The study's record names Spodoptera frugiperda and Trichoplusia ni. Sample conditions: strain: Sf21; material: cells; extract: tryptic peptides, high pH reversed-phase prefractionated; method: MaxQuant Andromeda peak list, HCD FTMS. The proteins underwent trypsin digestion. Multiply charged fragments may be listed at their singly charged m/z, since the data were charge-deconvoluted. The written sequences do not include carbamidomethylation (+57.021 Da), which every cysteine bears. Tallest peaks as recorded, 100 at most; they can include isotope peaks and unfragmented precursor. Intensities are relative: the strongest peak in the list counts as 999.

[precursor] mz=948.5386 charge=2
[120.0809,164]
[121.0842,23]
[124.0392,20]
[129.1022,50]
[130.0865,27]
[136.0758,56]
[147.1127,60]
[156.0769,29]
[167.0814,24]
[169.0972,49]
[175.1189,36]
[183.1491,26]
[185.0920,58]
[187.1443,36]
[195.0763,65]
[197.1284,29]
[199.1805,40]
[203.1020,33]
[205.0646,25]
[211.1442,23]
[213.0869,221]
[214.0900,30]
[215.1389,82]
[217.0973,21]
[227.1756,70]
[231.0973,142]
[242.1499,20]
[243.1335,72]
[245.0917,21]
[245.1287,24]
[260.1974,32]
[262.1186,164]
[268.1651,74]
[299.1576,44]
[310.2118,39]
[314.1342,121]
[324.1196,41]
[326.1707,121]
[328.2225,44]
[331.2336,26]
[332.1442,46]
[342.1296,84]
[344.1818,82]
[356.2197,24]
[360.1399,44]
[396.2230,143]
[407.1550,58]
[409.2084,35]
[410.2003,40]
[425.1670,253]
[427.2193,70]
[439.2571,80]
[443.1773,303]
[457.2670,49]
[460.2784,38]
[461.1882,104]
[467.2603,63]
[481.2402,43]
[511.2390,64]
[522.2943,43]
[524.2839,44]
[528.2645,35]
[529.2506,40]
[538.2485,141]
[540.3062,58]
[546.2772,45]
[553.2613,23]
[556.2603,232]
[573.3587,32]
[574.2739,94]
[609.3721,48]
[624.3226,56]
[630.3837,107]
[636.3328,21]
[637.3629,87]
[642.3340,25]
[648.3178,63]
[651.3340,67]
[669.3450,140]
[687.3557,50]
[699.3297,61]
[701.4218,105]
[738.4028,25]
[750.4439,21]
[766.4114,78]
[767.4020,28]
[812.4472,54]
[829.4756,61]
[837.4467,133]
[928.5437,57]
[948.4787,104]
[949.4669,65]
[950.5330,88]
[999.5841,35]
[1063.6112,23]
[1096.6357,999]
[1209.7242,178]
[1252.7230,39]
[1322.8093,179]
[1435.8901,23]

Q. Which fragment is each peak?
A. 129.1022 y(1)-H2O; 130.0865 y(1)-NH3; 147.1127 y(1); 169.0972 PA internal; 183.1491 LP-CO internal; 187.1443 TI-CO internal; 197.1284 TI-H2O internal; 199.1805 IL-CO internal; 203.1020 a(2); 211.1442 LP internal; 213.0869 b(2)-H2O; 214.0900 b(2)-H2O 13C; 215.1389 TI internal; 227.1756 IL internal; 231.0973 b(2); 242.1499 AGL internal; 243.1335 LE internal; 260.1974 y(2); 268.1651 PAV internal; 310.2118 TIL-H2O internal; 326.1707 ETI-H2O internal; 328.2225 TIL internal; 331.2336 y(3); 332.1442 a(3); 342.1296 b(3)-H2O; 344.1818 ETI internal; 360.1399 b(3); 396.2230 PAVQ internal; 443.1773 b(4)-H2O; 457.2670 ETIL internal; 460.2784 y(4); 461.1882 b(4); 467.2603 PAVQA internal; 524.2839 PAVQAG internal; 540.3062 y(11)-NH3²⁺; 546.2772 a(5); 556.2603 b(5)-H2O; 573.3587 y(5); 574.2739 b(5); 630.3837 y(6); 669.3450 b(6)-H2O; 687.3557 b(6); 701.4218 y(7); 812.4472 y(8)-NH3; 829.4756 y(8); 928.5437 y(9); 999.5841 y(10); 1096.6357 y(11); 1209.7242 y(12); 1322.8093 y(13); 1435.8901 y(14)

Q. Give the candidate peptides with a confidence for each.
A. ETETILLPAVQAGLEALK (99%)

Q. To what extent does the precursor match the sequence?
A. m/z calculated: 948.5380. Resulting error: +0.6 ppm.

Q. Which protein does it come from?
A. SFRICE_019936 (SFRICE_019936, A0A2H1WSN1, Spodoptera frugiperda), residues 968 to 985; the same sequence is also encoded elsewhere (other genes: 1).

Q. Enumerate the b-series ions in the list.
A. b2, b3, b4, b5 and b6.